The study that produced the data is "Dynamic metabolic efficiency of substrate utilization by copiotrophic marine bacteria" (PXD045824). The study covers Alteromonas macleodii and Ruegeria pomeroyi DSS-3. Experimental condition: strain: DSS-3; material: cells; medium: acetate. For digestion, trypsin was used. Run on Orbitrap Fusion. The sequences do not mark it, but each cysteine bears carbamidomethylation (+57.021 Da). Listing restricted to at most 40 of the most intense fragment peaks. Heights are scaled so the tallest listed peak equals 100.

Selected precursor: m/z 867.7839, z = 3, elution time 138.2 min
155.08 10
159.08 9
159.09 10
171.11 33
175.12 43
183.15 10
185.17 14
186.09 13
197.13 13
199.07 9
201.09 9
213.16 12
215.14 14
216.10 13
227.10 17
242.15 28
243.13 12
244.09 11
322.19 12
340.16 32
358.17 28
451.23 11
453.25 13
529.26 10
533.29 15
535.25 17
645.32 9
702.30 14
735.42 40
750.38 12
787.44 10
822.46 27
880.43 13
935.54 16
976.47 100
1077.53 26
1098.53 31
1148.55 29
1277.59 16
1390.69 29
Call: AANTILAAGDTLVIEATPEALDEFR - 90%
Modified residues: none; Calculated monoisotopic mass: 2600.3334 Da; Mass error: -1.3 ppm; Backbone bonds with an ion: 10 of 24; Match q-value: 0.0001; Organism: Ruegeria pomeroyi; Measured neutral mass: 2600.330 Da
Assigned peaks: 175.12 is y1 | 185.17 is int(LV-CO) | 186.09 is int(AN) | 197.13 is int(TI-H2O) | 201.09 is int(EA) | 213.16 is int(LV) | 215.14 is int(TI) | 216.10 is int(NT) | 227.10 is int(PE) | 243.13 is int(IE) | 244.09 is int(AGD) | 322.19 is y2 | 340.16 is b4-H2O | 358.17 is b4 | 451.23 is y3 | 453.25 is b5-H2O | 750.38 is y6 | 976.47 is y8 | 1077.53 is y9 | 1148.55 is y10 | 1277.59 is y11 | 1390.69 is y12